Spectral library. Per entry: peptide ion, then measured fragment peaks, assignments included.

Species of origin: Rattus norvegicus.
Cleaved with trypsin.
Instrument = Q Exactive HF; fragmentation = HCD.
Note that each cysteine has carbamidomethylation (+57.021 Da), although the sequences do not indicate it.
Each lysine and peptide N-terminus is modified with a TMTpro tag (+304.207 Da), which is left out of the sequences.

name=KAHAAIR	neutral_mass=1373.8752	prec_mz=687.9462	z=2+
| MZ | INTENSITY | ion |
| ---: | ---: | ---: |
| 158.093 | 0.058 | y1-NH3 |
| 175.119 | 0.372 | y1 |
| 209.104 | 0.047 |  |
| 230.171 | 0.210 |  |
| 233.181 | 0.064 |  |
| 280.141 | 0.064 |  |
| 288.203 | 0.038 | y2 |
| 304.025 | 0.197 |  |
| 305.215 | 0.063 | intact tag |
| 321.210 | 0.040 |  |
| 359.241 | 0.078 | y3 |
| 372.123 | 0.041 |  |
| 376.252 | 0.067 |  |
| 430.278 | 0.085 | y4 |
| 466.253 | 0.161 |  |
| 473.311 | 0.132 |  |
| 494.831 | 0.053 |  |
| 504.311 | 0.043 |  |
| 508.830 | 0.173 | b4++ |
| 544.347 | 0.113 | b5++ |
| 567.337 | 0.145 | y5 |
| 582.399 | 0.042 |  |
| 600.889 | 0.062 | b6++ |
| 638.375 | 0.136 | y6 |
| 652.432 | 0.043 |  |
| 657.931 | 0.047 |  |
| 679.434 | 0.061 | precursor-NH3++ |
| 734.438 | 0.057 |  |
| 737.517 | 0.073 | b1 |
| 790.495 | 0.064 |  |
| 808.554 | 0.039 | b2 |
| 856.512 | 0.048 |  |
| 860.530 | 0.051 |  |
| 861.533 | 0.053 |  |
| 926.551 | 0.047 |  |
| 927.550 | 0.062 |  |
| 930.561 | 0.050 |  |
| 932.568 | 0.052 |  |
| 945.611 | 0.038 | b3 |
| 1016.652 | 0.052 | b4 |
| 1039.637 | 0.047 |  |
| 1040.635 | 0.048 |  |
| 1043.650 | 0.038 |  |
| 1044.650 | 0.050 |  |
| 1045.658 | 0.082 |  |
| 1070.678 | 0.062 |  |
| 1127.696 | 0.043 |  |
| 1143.714 | 0.043 |  |
| 1145.721 | 0.110 |  |
| 1154.717 | 0.041 |  |
| 1158.726 | 0.059 |  |
| 1196.728 | 0.104 |  |
| 1197.722 | 0.161 |  |
| 1200.732 | 0.115 |  |
| 1201.735 | 0.138 |  |
| 1202.740 | 0.211 |  |
| 1213.749 | 0.465 |  |
| 1214.748 | 0.872 |  |
| 1217.759 | 0.602 |  |
| 1218.762 | 0.742 |  |
| 1219.766 | 1.000 |  |
| 1243.744 | 0.039 |  |
| 1244.750 | 0.049 |  |
| 1247.756 | 0.044 |  |
Confidence: 99%